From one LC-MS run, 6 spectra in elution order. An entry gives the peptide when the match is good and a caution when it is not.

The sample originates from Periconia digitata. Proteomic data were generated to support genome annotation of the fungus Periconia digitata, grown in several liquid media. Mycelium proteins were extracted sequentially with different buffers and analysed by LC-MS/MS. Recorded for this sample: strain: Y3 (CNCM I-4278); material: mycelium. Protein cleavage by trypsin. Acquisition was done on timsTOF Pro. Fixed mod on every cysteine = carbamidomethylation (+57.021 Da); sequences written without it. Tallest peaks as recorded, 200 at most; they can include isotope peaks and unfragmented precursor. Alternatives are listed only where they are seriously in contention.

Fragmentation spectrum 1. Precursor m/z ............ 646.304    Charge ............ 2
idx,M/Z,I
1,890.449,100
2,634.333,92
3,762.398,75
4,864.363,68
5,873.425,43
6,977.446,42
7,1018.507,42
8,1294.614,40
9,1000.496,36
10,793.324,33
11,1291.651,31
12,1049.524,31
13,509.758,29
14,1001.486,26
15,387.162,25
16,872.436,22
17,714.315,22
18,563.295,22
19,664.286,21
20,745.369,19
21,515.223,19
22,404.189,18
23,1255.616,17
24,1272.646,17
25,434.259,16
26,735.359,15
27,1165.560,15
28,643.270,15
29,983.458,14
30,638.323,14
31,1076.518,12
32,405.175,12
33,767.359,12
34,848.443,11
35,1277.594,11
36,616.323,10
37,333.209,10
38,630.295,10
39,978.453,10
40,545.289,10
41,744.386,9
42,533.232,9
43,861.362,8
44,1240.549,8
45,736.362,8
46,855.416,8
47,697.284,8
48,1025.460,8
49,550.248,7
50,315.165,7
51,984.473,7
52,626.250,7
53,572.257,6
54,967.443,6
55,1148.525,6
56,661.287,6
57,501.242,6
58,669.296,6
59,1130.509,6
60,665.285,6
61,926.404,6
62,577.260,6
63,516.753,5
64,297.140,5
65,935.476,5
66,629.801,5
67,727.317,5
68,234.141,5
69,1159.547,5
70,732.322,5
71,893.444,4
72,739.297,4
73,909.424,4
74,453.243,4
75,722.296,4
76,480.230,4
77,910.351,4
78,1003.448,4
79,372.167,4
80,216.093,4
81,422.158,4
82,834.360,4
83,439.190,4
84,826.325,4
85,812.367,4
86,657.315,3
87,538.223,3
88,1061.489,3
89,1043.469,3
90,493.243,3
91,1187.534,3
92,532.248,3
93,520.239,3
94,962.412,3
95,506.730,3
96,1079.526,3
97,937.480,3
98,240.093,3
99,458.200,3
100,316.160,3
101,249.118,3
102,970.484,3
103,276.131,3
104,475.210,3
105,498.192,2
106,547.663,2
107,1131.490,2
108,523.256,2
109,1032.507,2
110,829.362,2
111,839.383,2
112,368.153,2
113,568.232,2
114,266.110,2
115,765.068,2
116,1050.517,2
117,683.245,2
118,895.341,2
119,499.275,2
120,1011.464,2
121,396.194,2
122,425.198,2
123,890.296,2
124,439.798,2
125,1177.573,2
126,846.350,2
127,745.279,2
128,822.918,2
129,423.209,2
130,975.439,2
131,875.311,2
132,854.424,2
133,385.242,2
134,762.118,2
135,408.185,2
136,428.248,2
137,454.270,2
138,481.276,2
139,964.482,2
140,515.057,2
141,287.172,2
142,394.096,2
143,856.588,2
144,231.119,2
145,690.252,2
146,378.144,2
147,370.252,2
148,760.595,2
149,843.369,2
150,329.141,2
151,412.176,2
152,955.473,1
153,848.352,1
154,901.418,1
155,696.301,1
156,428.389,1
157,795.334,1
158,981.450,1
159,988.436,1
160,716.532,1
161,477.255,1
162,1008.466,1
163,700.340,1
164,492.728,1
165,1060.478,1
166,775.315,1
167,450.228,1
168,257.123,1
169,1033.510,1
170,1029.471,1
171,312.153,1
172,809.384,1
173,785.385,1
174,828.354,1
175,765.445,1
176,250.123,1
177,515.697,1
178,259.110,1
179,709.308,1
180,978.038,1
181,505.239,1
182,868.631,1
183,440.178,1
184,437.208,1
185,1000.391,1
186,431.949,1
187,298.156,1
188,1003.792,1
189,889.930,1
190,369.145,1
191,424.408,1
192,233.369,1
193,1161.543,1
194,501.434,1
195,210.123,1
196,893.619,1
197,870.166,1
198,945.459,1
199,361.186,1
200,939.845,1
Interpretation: NTVIAESGDTER
ID confidence: probable, 90%
Modifications: none
Matched intensity: 15%
Bonds covered: 9 of 11
Annotated peaks: y4 = 520.239 | y5 = 577.260 | y6 = 664.286 | y7 = 793.324 | y8 = 864.363 | y9 = 977.446 | y10 = 1076.518 | y11 = 1177.573 | b2 = 216.093 | b3 = 315.165 | b4 = 428.248 | b10 = 988.436 | y7-18 = 775.315 | y8-18 = 846.350 | y9-18^2 = 480.230 | y11-18 = 1159.547 | b5-18 = 481.276 | a3 = 287.172 | y6 13C = 665.285 | y9 13C = 978.453

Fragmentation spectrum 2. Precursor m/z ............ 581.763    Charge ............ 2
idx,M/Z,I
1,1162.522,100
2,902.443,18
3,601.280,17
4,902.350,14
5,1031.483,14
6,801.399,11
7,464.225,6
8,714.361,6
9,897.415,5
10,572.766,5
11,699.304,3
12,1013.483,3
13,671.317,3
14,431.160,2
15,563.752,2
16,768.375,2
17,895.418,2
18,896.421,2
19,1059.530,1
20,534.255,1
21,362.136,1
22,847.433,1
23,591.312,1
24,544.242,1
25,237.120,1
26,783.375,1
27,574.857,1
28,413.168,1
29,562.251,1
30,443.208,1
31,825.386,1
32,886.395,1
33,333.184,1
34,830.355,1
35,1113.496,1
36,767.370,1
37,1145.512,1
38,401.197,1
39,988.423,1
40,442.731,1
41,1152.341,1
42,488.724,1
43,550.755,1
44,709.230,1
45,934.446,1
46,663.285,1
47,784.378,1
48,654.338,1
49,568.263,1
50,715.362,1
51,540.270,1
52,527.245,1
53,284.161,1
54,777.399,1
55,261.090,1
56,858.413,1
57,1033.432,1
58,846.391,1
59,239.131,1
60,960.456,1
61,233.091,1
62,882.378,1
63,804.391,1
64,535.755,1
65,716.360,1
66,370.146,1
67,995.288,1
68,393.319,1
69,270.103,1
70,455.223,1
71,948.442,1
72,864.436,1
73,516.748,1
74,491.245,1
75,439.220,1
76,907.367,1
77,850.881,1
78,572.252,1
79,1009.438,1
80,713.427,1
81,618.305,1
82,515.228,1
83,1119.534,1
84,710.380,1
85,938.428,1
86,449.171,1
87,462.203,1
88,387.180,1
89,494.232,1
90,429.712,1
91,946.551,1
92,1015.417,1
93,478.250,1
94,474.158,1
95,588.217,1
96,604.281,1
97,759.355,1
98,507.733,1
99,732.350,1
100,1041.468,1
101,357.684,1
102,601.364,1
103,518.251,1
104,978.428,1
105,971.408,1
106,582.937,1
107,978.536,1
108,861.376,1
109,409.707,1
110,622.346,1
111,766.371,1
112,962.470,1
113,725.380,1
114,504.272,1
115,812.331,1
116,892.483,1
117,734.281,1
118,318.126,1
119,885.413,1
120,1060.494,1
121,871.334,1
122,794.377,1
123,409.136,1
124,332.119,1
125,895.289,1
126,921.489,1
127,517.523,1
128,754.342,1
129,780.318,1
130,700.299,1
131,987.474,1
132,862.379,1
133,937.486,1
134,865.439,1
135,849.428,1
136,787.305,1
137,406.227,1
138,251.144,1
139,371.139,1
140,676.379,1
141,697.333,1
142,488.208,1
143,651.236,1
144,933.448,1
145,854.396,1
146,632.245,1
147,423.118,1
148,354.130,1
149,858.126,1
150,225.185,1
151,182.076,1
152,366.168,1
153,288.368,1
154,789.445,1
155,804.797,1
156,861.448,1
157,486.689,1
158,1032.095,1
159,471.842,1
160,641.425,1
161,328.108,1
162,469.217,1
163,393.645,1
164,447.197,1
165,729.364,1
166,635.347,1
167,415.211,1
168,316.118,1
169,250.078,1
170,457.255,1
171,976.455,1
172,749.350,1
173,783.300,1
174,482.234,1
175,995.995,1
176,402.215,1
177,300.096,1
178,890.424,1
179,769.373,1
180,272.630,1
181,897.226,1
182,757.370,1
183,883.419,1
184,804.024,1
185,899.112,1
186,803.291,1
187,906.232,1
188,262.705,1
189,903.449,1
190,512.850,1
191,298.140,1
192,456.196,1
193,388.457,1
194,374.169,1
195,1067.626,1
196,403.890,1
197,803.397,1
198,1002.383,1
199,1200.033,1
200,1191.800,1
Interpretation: METSLHMTGR
ID confidence: confident, 99%
Modifications: none
Matched intensity: 70%
Bonds covered: 8 of 9
Annotated peaks: y3 = 333.184 | y4 = 464.225 | y5 = 601.280 | y6 = 714.361 | y6^2 = 357.684 | y7 = 801.399 | y7^2 = 401.197 | y8 = 902.443 | y9 = 1031.483 | b2 = 261.090 | b3 = 362.136 | b4 = 449.171 | b5 = 562.251 | b6 = 699.304 | b7 = 830.355 | b9 = 988.423 | y4-17 = 447.197 | y6-17 = 697.333 | y7-18 = 783.375 | y8-17 = 885.413 | y8-17^2 = 443.208 | y9-18 = 1013.483 | y9-17^2 = 507.733 | b4-18 = 431.160 | b5-18 = 544.242 | b7-18 = 812.331 | a2 = 233.091 | a5 = 534.255 | precursor-18^2 = 572.766 | precursor = 1162.522 | internal ETS = 318.126 | internal SLHM = 469.217 | y6 13C = 715.362 | y6 13C2 = 716.360 | y7-18 13C = 784.378 | y8 13C = 903.449

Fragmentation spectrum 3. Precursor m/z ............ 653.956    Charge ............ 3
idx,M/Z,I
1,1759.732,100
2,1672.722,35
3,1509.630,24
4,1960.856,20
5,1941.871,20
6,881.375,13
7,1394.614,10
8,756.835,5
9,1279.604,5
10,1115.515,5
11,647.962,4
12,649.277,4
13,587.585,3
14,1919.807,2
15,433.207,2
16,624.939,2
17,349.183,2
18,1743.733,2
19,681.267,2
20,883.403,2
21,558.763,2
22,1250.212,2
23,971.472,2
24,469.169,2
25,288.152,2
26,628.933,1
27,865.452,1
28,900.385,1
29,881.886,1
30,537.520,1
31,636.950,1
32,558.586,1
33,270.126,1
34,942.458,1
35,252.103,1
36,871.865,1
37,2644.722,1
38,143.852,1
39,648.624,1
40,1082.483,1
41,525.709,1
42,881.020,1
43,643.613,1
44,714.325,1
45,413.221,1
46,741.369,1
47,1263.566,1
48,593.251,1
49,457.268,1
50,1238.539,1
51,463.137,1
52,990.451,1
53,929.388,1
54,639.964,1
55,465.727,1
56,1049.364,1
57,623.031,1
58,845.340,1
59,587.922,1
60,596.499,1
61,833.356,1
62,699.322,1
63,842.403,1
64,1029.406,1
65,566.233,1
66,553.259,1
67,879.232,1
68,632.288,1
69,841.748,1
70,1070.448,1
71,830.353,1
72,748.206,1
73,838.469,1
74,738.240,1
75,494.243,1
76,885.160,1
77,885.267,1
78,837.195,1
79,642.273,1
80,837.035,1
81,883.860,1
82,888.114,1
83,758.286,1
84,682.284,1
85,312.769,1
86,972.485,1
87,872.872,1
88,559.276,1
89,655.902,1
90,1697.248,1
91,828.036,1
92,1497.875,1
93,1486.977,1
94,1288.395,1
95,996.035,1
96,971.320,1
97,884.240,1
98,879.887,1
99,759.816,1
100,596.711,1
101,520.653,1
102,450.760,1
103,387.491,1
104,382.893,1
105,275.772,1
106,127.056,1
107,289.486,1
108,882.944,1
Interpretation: SLSYDDYEQQRPESSR
ID confidence: probable, 90%
Modifications: none
Matched intensity: 61%
Bonds covered: 9 of 15
Annotated peaks: y3 = 349.183 | y8^2 = 494.243 | y9^2 = 558.763 | y10 = 1279.604 | y11 = 1394.614 | y12 = 1509.630 | y13 = 1672.722 | y14 = 1759.732 | y15^3 = 624.939 | b3 = 288.152 | b5 = 566.233 | b6 = 681.267 | y7-17 = 842.403 | y14-17^2 = 871.865 | b4-18 = 433.207 | precursor-18^3 = 647.962 | internal QQR = 413.221

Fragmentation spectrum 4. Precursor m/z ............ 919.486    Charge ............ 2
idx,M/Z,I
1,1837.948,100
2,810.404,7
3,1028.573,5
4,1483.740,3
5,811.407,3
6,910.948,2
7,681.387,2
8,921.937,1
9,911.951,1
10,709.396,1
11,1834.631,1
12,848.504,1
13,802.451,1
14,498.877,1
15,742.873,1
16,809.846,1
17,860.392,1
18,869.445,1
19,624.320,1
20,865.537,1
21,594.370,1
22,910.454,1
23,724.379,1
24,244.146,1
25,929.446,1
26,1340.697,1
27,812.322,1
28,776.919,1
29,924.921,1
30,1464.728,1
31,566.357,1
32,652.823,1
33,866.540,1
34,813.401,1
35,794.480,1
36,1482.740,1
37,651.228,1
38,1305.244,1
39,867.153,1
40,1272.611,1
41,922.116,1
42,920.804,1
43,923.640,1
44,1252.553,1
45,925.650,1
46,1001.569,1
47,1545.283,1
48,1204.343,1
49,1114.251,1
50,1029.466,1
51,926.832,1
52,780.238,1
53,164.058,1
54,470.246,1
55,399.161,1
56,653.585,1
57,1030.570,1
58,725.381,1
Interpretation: LNKPLDLAYPPNEPEK
ID confidence: possible, 60%
Annotated peaks: y7 = 810.404 | y11 = 1272.611 | y13 = 1482.740 | b5 = 566.357 | b6 = 681.387 | b7 = 794.480 | b9 = 1028.573 | y13-18 = 1464.728 | b8-17 = 848.504 | b13-18^2 = 724.379 | y7 13C = 811.407

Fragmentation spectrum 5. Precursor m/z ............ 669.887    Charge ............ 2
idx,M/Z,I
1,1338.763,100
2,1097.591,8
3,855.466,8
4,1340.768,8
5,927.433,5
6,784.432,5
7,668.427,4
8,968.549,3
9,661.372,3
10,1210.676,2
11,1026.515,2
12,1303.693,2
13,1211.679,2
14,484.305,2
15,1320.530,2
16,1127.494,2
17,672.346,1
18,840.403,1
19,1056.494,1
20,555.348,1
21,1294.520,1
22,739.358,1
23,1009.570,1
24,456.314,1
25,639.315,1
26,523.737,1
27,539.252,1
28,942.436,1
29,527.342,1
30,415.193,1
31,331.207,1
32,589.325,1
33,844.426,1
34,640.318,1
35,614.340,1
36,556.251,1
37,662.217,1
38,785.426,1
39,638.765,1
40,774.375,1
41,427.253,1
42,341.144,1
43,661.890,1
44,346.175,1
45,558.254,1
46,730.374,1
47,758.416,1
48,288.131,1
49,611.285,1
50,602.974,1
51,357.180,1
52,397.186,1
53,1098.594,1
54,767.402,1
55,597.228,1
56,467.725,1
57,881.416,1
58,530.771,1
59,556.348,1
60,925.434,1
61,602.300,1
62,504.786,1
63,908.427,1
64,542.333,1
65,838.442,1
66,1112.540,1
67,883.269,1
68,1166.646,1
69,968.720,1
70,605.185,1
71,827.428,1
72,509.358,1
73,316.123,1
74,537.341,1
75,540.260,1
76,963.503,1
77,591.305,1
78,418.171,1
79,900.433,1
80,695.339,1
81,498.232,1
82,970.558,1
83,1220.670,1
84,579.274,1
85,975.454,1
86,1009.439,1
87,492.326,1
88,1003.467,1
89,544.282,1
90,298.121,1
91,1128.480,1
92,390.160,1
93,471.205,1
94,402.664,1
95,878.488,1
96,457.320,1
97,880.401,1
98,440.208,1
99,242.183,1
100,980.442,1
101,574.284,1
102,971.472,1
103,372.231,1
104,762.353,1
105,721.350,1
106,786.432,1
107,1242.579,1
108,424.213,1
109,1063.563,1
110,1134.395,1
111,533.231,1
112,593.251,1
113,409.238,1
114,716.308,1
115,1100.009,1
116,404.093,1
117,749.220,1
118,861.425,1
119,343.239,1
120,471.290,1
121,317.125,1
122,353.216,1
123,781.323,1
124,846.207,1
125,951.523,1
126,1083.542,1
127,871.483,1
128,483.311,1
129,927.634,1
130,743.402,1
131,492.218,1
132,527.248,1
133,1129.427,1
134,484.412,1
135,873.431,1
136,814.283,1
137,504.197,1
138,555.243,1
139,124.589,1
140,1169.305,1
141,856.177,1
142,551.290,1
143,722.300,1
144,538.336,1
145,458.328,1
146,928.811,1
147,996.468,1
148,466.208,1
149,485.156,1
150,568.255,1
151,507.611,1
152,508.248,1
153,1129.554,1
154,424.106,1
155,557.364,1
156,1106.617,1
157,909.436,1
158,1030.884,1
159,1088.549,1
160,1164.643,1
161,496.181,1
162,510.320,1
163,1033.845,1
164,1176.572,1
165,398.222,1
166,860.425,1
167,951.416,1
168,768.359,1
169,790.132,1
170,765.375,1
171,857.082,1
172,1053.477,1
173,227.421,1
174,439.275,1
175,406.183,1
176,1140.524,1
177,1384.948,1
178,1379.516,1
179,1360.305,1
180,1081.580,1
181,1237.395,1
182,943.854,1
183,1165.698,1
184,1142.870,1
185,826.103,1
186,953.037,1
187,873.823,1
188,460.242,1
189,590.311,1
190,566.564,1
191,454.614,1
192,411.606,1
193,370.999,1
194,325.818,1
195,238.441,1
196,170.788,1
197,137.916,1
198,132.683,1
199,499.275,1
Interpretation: KIEIALPNEVGR
ID confidence: probable, 90%
Modifications: none
Matched intensity: 65%
Bonds covered: 6 of 11
Annotated peaks: y3 = 331.207 | y7 = 784.432 | y8 = 855.466 | y9 = 968.549 | y10 = 1097.591 | y11 = 1210.676 | b2 = 242.183 | b5 = 555.348 | b9^2 = 504.786 | y7-17 = 767.402 | y8-17 = 838.442 | y9-17 = 951.523 | b3-18 = 353.216 | b5-18 = 537.341 | precursor-17^2 = 661.372 | precursor = 1338.763 | internal PNE = 341.144 | internal IEIA = 427.253 | b5 13C = 556.348 | y10 13C = 1098.594 | y11 13C = 1211.679

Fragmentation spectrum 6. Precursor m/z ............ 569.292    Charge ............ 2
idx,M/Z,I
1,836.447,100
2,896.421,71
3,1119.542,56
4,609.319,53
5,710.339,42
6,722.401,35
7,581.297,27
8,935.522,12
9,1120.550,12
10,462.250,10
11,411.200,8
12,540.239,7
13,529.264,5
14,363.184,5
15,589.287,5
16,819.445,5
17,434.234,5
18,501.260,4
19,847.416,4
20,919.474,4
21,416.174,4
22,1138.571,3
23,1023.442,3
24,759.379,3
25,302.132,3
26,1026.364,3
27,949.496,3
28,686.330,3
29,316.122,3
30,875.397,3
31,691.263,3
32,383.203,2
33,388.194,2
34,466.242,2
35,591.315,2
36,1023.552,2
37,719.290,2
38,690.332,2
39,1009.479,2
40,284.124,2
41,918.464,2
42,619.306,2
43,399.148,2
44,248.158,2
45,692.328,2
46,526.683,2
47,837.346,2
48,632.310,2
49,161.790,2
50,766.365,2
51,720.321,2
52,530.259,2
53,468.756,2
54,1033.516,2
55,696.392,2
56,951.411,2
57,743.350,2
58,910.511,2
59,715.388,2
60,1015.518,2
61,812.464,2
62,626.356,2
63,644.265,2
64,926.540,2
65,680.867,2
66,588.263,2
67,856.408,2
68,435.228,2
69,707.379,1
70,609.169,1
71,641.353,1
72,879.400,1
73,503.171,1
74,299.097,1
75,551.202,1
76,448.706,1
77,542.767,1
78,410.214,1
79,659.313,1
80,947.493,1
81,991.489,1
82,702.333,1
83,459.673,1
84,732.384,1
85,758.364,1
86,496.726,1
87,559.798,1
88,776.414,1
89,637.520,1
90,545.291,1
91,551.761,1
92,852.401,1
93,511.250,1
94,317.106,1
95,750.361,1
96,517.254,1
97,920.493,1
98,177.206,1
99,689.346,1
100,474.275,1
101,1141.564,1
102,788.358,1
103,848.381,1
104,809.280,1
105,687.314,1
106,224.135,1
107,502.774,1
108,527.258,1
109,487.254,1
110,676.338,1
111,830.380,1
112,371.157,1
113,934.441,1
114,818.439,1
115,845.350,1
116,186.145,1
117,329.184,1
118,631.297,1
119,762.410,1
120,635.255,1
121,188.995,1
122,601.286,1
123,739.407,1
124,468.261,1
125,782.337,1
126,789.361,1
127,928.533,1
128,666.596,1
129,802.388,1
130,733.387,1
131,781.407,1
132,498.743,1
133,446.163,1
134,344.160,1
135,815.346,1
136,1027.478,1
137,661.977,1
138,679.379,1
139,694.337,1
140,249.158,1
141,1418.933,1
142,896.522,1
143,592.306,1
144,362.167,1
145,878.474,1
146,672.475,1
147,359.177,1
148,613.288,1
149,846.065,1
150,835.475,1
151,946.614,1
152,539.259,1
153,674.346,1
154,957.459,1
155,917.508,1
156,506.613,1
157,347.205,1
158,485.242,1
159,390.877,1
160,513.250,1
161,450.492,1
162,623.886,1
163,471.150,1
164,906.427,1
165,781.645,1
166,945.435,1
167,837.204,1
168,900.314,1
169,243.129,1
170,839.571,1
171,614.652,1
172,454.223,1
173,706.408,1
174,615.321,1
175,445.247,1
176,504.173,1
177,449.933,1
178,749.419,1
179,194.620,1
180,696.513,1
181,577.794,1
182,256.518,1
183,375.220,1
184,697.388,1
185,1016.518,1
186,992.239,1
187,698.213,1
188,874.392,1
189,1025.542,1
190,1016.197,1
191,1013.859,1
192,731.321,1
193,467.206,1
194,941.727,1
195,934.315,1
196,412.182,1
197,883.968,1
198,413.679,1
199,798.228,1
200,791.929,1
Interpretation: DSVNIFVDTK
ID confidence: confident, 99%
Modifications: none
Matched intensity: 33%
Bonds covered: 7 of 9
Annotated peaks: y2 = 248.158 | y3 = 363.184 | y4 = 462.250 | y5 = 609.319 | y6 = 722.401 | y7 = 836.447 | y8^2 = 468.261 | b3 = 302.132 | b4 = 416.174 | y5-18 = 591.315 | y7-18 = 818.439 | y7-17^2 = 410.214 | y8-18 = 917.508 | y9-18^2 = 502.774 | b3-18 = 284.124 | b4-17 = 399.148 | b5-18 = 511.250 | b7-17 = 758.364 | internal FVD = 362.167